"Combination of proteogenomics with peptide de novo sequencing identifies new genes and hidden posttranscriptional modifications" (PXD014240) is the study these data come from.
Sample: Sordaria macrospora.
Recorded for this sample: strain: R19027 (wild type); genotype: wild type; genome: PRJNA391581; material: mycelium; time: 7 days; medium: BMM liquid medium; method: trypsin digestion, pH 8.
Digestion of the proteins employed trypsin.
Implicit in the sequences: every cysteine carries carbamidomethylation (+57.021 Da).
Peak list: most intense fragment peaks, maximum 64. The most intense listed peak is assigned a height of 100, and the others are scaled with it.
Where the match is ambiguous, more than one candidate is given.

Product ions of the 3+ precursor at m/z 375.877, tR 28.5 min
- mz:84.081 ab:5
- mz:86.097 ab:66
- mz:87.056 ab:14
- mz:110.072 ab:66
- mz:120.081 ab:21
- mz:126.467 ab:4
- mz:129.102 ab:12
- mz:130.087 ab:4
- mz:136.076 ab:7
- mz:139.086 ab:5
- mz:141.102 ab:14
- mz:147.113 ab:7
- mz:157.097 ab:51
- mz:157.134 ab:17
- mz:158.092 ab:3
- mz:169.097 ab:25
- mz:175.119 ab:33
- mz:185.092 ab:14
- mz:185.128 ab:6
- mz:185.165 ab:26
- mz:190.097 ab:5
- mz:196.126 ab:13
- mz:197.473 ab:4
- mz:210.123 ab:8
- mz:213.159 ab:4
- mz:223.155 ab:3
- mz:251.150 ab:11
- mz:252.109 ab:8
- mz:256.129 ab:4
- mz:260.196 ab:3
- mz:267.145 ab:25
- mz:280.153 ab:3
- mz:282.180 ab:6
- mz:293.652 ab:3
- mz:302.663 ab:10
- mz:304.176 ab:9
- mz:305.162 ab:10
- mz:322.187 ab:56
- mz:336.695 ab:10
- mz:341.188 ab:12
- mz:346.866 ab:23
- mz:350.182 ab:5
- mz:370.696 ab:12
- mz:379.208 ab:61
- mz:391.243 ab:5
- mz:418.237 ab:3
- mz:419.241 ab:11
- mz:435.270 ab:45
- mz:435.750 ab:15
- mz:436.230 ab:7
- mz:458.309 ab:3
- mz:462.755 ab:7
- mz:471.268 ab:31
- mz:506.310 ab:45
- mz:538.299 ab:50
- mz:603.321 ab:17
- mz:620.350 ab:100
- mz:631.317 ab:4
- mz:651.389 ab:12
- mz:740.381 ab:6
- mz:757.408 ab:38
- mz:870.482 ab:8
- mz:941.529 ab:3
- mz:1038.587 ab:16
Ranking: {"SPALHNALFR": 0.99}
Molecular formula: C51H80N16O13
Intensity explained: 77%
Bond coverage: 9 of 9
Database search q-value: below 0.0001
Protein: Pentafunctional AROM polypeptide (SMACR_02366, A0A8S8ZL03)
Organism: Sordaria macrospora
Fragment annotation:
86.097 immonium L/I
87.056 immonium N
110.072 immonium H
120.081 immonium F
141.102 int(PA-CO)
157.097 a2
157.134 int(AL-CO)
158.092 y1-NH3
169.097 int(PA)
175.119 y1
185.092 b2
185.128 int(AL)
223.155 int(LH-CO)
251.150 int(LH)
252.109 int(HN)
256.129 b3
282.180 int(PAL)
304.176 y2-H2O
305.162 y2-NH3
322.187 y2
346.866 y9+++
370.696 y6-NH3++
379.208 y6++
419.241 int(PALH)
435.270 y3
435.750 y7++
436.230 int(ALHN)
462.755 y8-NH3++
471.268 y8++
506.310 y4
603.321 y5-NH3
620.350 y5
740.381 y6-NH3
757.408 y6
941.529 y8
1038.587 y9